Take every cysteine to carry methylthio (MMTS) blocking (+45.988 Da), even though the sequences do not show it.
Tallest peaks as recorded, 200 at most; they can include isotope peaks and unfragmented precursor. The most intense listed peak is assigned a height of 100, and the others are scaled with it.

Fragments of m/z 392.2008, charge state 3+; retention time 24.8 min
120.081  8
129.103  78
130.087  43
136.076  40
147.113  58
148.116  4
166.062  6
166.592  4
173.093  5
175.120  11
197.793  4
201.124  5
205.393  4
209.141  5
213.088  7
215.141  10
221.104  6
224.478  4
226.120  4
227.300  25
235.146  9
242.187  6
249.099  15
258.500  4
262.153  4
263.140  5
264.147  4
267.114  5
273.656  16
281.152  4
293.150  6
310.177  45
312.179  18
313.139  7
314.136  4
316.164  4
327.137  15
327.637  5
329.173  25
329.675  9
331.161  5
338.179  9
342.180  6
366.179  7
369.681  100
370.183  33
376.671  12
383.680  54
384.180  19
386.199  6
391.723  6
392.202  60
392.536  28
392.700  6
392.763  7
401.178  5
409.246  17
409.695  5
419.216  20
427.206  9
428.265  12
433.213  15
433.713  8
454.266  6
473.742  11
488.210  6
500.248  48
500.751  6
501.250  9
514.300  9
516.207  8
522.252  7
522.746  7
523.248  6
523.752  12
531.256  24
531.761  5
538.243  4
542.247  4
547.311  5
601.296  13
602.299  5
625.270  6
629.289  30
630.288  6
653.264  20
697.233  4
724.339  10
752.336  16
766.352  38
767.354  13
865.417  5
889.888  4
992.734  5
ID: LDRDEHVYK
Confidence: 0.99
Error: +2.3 ppm
Matched intensity: 60%
Backbone bonds with an ion: 7 of 8
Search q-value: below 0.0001
Measured neutral mass: 1173.581 Da
Identified fragments: y1-H2O at 129.103; y1-NH3 at 130.087; imm(Y) at 136.076; y1 at 147.113; y1 13C at 148.116; a2 at 201.124; internal VY-CO at 235.146; internal VY at 263.140; y4 2+ at 273.656; y2-NH3 at 293.150; y2 at 310.177; y7 3+ at 316.164; y5-H2O 2+ at 329.173; y5-H2O 2+ 13C at 329.675; y5 2+ at 338.179; internal EHV at 366.179; b6 2+ at 383.680; b6 2+ 13C at 384.180; p-H2O 3+ at 386.199; p 3+ at 392.202; p 3+ 13C at 392.536; internal RDE at 401.178; y3 at 409.246; b7 2+ at 433.213; b7 2+ 13C at 433.713; y7 2+ at 473.742; b4 at 500.248; b4 13C at 501.250; internal DRDE at 516.207; y8-H2O 2+ at 522.252; y8-NH3 2+ at 522.746; y8-NH3 2+ 13C at 523.248; y8 2+ at 531.256; y8 2+ 13C at 531.761; a5 at 601.296; a5 13C at 602.299; b5 at 629.289; b5 13C at 630.288; b6 at 766.352; b6 13C at 767.354; b7 at 865.417

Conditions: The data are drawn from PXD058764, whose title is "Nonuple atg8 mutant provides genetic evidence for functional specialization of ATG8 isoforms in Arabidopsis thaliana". Source organism: Arabidopsis thaliana. Sample details: strain: Col-0; material: seedlings, 7-day-old; extract: streptavidin pull-down of biotinylated proteins, on-bead trypsin digest. Enzyme: trypsin. Precursors were fragmented using HCD; instrument: Orbitrap Exploris 480.